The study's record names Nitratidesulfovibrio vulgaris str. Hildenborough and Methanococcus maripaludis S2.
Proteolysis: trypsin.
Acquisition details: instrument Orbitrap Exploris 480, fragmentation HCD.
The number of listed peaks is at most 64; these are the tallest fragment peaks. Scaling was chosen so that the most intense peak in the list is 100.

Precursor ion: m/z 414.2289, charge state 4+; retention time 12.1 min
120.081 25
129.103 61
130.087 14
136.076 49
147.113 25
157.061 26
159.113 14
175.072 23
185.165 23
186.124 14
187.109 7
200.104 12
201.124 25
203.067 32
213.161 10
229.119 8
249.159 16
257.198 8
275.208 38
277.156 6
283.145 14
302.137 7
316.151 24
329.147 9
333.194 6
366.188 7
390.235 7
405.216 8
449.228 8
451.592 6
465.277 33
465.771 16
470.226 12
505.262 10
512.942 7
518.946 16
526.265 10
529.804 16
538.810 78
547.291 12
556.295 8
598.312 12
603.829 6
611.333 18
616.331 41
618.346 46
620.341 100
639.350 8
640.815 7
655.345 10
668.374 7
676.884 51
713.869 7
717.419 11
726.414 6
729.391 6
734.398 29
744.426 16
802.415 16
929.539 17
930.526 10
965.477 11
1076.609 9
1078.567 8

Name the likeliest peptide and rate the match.
1) VSDLYFGKKPEDKK | firm, 99%

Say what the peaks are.
y_1 (147.113), y_2 (275.208), y_3 (390.235), y_5 (616.331), y_6 (744.426), y_8 (929.539), y_8++ (465.277), y_9 (1076.609), y_9++ (538.810), y_10++ (620.341), y_11++ (676.884), y_11+++ (451.592), y_12++ (734.398), y_13+++ (518.946), b_2 (187.109), b_3 (302.137), y_1-H2O (129.103), y_1-NH3 (130.087), y_2-H2O (257.198), y_6-H2O (726.414), y_9-H2O++ (529.804), y_10-H2O++ (611.333), y_11-NH3++ (668.374), a_2 (159.113), internal SD-CO (175.072), internal GK (186.124), internal DL-CO (201.124), internal SD (203.067), internal DL (229.119), internal LY-CO (249.159), internal LY (277.156), internal SDL (316.151), internal FGK (333.194), internal KPED (470.226), F immonium (120.081), Y immonium (136.076)

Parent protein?
Flagella accessory protein D (flaD, Q6LWN9, Methanococcus maripaludis), residues 62 to 75.

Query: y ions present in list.
y1, y2, y3, y5, y6, y8, y9, y10, y11, y12 and y13.